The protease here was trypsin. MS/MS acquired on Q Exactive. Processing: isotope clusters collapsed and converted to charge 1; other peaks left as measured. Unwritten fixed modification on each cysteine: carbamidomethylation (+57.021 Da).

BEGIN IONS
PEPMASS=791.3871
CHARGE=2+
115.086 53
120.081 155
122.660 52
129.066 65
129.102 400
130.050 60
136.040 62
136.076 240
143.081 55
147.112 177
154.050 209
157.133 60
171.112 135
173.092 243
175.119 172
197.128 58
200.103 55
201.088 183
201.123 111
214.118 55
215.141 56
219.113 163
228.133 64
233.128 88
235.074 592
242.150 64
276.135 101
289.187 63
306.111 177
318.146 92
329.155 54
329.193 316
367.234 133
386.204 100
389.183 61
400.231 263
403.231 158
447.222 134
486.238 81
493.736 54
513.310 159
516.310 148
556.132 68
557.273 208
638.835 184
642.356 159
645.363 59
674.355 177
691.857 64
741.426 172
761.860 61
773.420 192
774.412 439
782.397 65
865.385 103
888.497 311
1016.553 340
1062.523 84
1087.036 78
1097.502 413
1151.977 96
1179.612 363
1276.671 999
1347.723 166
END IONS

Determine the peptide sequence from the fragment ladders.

Precursor m/z 791.3871, charge 2+, neutral mass 1580.760 Da.

Stepping through the y ions from the C-terminus, beginning from water plus a proton (19.018):
y1 175.119: +156.101 = R
y3 329.193: +154.074 = tentatively G + P, order unknown
y4 400.231: +71.038 = A
y5 513.310: +113.079 = L/I
y6 642.356: +129.046 = E
y7 741.426: +99.070 = V
y8 888.497: +147.071 = F
y 1016.553: +128.056 = tentatively Q, or A + G, order unknown
y 1179.612: +163.059 = Y
y 1276.671: +97.059 = P
From the final y ion to the full peptide (MH+): 305.10 = an unassigned stretch

The b series goes from the N-terminus, and its starting value is a proton (1.007):
b2 235.074: +234.067 = tentatively M(+15.99) + S, order unknown
b3 306.111: +71.037 = A

Combined: <gap 234.067>APY<gap 128.056>FVELA<gap 154.074>R. These steps give only the mass of each gap. Mass does not tell L from I, so L stands for either.

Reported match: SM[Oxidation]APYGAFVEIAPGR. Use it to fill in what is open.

234.067 = SM[Oxidation] (calculated 234.067)
128.056 = GA (calculated 128.059)
154.074 = PG (calculated 154.074)
Peptide mass: 1580.766 Da (calculated).

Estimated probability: 0.99
Interpreted peaks: y1 = 175.119, y3 = 329.193, y4 = 400.231, y5 = 513.310, y6 = 642.356, y7 = 741.426, y8 = 888.497, y10 = 1016.553, y11 = 1179.612, y12 = 1276.671, y12++ = 638.835, y13++ = 674.355, b2 = 235.074, b3 = 306.111, int(GA) = 129.066, int(AF) = 219.113, int(GAF) = 276.135, int(PYG) = 318.146, int(APYG) = 389.183, int(AFVE) = 447.222, imm(F) = 120.081, imm(Y) = 136.076